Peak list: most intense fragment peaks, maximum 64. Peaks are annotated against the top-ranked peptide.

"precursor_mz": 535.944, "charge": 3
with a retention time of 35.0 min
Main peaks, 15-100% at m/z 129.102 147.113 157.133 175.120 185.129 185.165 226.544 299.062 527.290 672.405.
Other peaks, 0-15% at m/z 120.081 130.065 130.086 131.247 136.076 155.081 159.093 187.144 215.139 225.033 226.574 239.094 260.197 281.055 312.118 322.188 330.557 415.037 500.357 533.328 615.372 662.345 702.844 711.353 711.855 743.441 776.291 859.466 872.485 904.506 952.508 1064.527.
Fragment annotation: 147.113 [y1], 260.197 [y2], 533.328 [y5], 904.506 [y8], 1064.527 [y9], 711.353 [y12^2+], 185.129 [b2], 129.102 [y1-H2O], 130.086 [y1-NH3], 702.844 [y12-NH3^2+], 157.133 [a2], 711.855 [y12^2+ 13C]
Sequence: AINDKC[+57.0215]EELATTLK, 90%
Calculated monoisotopic mass: 1604.8080 Da; Share of listed intensity explained: 36%; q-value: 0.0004; Observed mass: 1604.810 Da; Stretches of unproven order: A1-I2, N3-K5, E7-L9, A10-T12
Further peaks fit a co-eluting peptide: QAEAGDLIVR, 2+, precursor 536.29. Ions: 175.120 [y1], 500.357 [y4], 672.405 [y6], 743.441 [y7], 872.485 [y8]

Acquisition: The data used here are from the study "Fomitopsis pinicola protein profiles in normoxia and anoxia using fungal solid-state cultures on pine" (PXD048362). Organism(s): Fomitopsis pinicola. The peptides come from proteins digested with trypsin. The instrument was Orbitrap Exploris 480.